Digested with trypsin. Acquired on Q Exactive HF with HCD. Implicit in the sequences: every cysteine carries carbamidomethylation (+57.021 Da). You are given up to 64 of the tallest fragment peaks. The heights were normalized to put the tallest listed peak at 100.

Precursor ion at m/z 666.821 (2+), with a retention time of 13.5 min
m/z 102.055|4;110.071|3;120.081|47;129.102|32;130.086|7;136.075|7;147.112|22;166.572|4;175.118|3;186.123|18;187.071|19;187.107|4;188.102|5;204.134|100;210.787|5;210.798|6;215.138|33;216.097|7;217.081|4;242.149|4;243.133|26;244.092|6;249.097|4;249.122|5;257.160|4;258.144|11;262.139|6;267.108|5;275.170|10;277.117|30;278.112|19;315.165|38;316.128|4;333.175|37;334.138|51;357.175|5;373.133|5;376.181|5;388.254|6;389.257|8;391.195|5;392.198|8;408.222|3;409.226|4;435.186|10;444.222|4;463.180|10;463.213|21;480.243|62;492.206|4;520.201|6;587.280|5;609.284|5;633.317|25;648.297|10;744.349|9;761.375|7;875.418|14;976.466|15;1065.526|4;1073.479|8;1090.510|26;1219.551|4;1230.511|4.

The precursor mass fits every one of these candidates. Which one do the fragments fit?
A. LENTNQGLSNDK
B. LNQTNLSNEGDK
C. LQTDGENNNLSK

A
Matched b and y ion counts: 12 for A, 3 for B and 4 for C.

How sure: near certain
Fragment ions: 147.112 -> y1+, 262.139 -> y2+, 376.181 -> y3+, 463.213 -> y4+, 633.317 -> y6+, 761.375 -> y7+, 875.418 -> y8+, 976.466 -> y9+, 1090.510 -> y10+, 1219.551 -> y11+, 243.133 -> b2+, 357.175 -> b3+, 129.102 -> y1-H2O+, 130.086 -> y1-NH3+, 744.349 -> y7-NH3+, 1073.479 -> y10-NH3+, 215.138 -> a2+, 258.144 -> internal GLS, 315.165 -> internal LSN, 102.055 -> immonium E